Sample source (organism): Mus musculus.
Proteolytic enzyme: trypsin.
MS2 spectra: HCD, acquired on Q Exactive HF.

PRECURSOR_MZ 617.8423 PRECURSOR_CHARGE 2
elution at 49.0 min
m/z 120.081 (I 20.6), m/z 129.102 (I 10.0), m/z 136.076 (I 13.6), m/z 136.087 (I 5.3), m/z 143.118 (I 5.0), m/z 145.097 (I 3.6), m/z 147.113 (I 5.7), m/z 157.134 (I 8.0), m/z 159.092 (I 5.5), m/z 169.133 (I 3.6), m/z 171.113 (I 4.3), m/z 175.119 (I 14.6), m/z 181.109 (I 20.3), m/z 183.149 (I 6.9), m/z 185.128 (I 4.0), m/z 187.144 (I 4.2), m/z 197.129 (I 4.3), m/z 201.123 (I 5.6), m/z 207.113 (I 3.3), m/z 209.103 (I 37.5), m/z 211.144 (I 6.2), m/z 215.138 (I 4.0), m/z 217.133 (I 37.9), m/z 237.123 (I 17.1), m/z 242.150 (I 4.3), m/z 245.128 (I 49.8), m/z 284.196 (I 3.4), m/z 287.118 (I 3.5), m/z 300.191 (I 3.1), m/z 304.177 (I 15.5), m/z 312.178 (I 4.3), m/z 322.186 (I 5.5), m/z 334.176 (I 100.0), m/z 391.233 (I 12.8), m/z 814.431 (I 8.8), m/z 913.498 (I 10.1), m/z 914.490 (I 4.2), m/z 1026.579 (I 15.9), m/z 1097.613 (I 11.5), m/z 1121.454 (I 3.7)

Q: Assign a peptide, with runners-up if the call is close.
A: HALVMTFLFR
Certainty: high

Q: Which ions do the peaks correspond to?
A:
* 209.103 = b2
* 120.081 = imm. F
* 181.109 = a2
* 1026.579 = y8
* 304.177 = b3-H2O
* 175.119 = y1
* 1097.613 = y9
* 913.498 = b8
* 814.431 = y6
* 322.186 = b3
* 284.196 = int ALV

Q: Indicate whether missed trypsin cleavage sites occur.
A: No, none.

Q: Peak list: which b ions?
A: b2, b3 and b8.

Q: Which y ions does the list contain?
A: y1, y6, y8 and y9.